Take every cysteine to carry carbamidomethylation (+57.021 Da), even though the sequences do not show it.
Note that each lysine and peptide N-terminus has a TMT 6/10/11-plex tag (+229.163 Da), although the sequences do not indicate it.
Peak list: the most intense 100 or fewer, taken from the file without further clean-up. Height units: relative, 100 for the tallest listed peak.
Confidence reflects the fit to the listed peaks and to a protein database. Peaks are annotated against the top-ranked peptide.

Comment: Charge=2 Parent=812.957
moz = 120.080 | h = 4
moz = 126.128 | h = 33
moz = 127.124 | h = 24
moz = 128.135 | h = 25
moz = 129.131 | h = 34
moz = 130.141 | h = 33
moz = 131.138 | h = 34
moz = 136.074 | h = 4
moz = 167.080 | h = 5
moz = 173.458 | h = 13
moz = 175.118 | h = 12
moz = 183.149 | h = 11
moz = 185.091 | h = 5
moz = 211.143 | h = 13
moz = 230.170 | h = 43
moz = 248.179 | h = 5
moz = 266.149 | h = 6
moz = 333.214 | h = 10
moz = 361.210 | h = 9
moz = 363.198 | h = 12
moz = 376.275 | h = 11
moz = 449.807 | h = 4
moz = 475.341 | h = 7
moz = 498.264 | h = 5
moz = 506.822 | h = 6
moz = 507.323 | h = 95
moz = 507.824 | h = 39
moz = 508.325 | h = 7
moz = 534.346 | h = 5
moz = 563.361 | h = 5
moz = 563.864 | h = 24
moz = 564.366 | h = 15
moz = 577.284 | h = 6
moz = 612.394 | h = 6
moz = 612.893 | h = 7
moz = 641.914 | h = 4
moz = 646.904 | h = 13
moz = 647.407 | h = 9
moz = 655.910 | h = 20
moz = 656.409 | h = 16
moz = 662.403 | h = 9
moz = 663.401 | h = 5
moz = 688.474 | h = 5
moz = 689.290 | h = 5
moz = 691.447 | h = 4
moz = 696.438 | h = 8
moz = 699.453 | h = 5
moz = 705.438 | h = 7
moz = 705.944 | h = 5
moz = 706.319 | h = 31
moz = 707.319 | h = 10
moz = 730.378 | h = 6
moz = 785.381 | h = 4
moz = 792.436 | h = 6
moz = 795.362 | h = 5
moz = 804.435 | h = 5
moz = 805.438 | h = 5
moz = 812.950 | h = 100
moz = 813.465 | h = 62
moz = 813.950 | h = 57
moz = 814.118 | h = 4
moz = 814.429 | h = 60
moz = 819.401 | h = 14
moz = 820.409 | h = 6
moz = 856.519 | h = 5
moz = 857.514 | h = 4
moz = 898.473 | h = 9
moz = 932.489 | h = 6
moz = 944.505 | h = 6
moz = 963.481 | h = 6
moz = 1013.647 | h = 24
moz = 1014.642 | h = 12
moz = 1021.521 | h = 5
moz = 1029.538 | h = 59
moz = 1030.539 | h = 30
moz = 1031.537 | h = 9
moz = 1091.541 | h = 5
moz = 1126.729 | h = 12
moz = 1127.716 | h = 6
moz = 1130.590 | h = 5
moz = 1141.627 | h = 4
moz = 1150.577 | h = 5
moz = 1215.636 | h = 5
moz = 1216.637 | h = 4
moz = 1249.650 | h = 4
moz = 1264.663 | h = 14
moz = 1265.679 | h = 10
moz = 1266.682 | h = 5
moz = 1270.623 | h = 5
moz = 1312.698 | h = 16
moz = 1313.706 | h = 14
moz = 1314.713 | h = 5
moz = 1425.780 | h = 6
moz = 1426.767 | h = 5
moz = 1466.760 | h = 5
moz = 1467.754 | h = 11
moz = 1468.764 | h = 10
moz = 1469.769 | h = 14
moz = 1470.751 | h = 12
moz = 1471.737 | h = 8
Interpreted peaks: 376.28 y1, 475.34 y2, 577.28 b3, 795.36 b5, 1021.52 b7, 1150.58 b8, 1249.65 b9, 699.45 y4-18, 804.44 precursor-17^2, 812.95 precursor^2, 230.17 cleaved tag, 126.13 reporter, 127.12 reporter, 128.14 reporter, 129.13 reporter, 130.14 reporter, 131.14 reporter
Matches:
1) SMEMSLLEVK - probable
Monoisotopic mass: 1623.8981 Da
Bond coverage: 5 of 9
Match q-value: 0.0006
Neutral mass: 1623.899 Da
Likely also present: TKPLDIPSVPILPMDTSR, 3+, precursor 813.47. Ions: 175.12 y1, 363.20 y3, 688.47 b2, 706.32 y6, 819.40 y7, 932.49 y8, 1029.54 y9, 1126.73 b6, 1215.64 y11, 1312.70 y12, 1425.78 y13

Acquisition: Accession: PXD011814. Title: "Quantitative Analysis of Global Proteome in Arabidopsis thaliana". The sample material stems from Arabidopsis thaliana. Sample conditions: material: seedling. Digestion enzyme: trypsin. Tandem mass spectra were obtained on Q Exactive by means of HCD fragmentation.